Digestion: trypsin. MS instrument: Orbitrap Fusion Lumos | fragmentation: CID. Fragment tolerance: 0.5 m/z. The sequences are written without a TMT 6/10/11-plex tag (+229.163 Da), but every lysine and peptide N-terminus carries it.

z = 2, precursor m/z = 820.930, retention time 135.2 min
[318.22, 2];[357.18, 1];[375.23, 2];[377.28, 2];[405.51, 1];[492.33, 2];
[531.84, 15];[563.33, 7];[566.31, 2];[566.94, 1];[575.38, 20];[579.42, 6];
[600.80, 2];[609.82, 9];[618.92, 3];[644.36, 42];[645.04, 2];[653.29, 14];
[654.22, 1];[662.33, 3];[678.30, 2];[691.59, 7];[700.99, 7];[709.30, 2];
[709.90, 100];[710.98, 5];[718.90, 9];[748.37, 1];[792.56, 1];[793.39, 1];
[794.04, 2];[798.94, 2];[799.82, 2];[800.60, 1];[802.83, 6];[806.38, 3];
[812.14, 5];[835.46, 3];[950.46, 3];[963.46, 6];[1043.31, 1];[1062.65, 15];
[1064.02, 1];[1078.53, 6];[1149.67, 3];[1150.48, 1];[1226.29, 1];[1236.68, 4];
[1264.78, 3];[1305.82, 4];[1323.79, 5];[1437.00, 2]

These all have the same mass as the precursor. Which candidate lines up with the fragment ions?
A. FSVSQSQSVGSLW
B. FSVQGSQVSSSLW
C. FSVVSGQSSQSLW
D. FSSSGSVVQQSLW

B, sequence FSVQGSQVSSSLW. Count the b and y ions that match: 9 for A, 20 for B, 12 for C and 7 for D.

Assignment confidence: near certain
Fragment matches:
m/z 1062.65: b(8)
m/z 691.59: b(4)
m/z 563.33: b(3)
m/z 963.46: b(7)
m/z 579.42: y(5)
m/z 1078.53: y(10)
m/z 812.14: precursor-18^2
m/z 1323.79: b(11)
m/z 1236.68: b(10)
m/z 1305.82: b(11)-18
m/z 950.46: y(9)
m/z 835.46: b(6)
m/z 1264.78: y(12)
m/z 1149.67: b(9)
m/z 806.38: y(7)
m/z 678.30: y(6)
m/z 377.28: b(1)
m/z 318.22: y(2)
m/z 492.33: y(4)
m/z 1150.48: b(9) isotope